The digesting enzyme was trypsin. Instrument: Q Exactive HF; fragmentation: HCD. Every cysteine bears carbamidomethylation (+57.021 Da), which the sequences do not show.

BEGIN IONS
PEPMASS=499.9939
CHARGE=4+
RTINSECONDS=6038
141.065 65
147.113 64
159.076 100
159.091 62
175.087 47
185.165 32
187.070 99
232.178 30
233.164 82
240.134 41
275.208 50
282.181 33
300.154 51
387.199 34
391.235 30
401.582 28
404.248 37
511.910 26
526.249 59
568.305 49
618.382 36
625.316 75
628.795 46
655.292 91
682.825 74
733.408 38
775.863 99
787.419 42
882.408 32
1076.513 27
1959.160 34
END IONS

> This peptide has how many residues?
The peptide has 17 residues.

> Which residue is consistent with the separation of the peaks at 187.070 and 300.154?
The interval measures 113.084 and matches leucine or isoleucine (L/I), residue mass 113.084.

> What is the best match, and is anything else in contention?
GELFWDDGESKDTIEKK
Probability correct: 0.99

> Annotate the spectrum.
147.113	y1
159.076	a2
159.091	imm. W
187.070	b2
275.208	y2
300.154	b3
404.248	y3
618.382	y5
625.316	y11^2+
682.825	y12^2+
733.408	y6
775.863	y13^2+

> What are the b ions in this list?
b2 and b3.

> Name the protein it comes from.
Sucrase-isomaltase, intestinal (Sis, F8VQM5, Mus musculus), residues 818 to 834.